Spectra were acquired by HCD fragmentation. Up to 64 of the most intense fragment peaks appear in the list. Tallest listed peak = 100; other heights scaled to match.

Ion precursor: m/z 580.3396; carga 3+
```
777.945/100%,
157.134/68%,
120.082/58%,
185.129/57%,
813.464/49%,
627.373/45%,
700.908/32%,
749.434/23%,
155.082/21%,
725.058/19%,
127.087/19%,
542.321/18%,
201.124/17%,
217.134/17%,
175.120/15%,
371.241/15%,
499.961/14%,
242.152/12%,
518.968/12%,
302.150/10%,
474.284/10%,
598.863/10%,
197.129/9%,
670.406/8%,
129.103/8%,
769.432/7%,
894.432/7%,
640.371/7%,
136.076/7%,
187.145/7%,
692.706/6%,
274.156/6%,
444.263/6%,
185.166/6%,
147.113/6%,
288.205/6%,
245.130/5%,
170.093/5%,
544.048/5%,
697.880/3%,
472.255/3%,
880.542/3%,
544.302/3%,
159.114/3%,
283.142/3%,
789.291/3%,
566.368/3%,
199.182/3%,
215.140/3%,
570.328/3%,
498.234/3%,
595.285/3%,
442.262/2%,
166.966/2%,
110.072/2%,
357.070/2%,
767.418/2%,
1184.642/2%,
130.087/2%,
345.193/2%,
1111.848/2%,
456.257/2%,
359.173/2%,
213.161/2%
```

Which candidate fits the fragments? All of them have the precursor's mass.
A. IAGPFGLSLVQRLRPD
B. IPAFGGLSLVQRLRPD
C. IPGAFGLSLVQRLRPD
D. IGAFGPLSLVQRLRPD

A = IAGPFGLSLVQRLRPD.

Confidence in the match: 99%
Fragment annotation: 777.945: y_14^2+ | 157.134: a_2 | 120.082: immonium F | 185.129: b_2 | 813.464: y_15^2+ | 627.373: y_11^2+ | 700.908: y_12^2+ | 749.434: y_13^2+ | 155.082: GP internal | 127.087: GP-CO internal | 542.321: y_9^2+ | 201.124: LS internal | 217.134: PF-CO internal | 499.961: y_13^3+ | 242.152: b_3 | 518.968: y_14^3+ | 302.150: GPF internal | 598.863: y_10^2+ | 769.432: y_14-NH3^2+ | 185.166: LV-CO internal | 245.130: PF internal | 442.262: y_7^2+ | 767.418: y_6-NH3 | 359.173: GPFG internal | 213.161: LV internal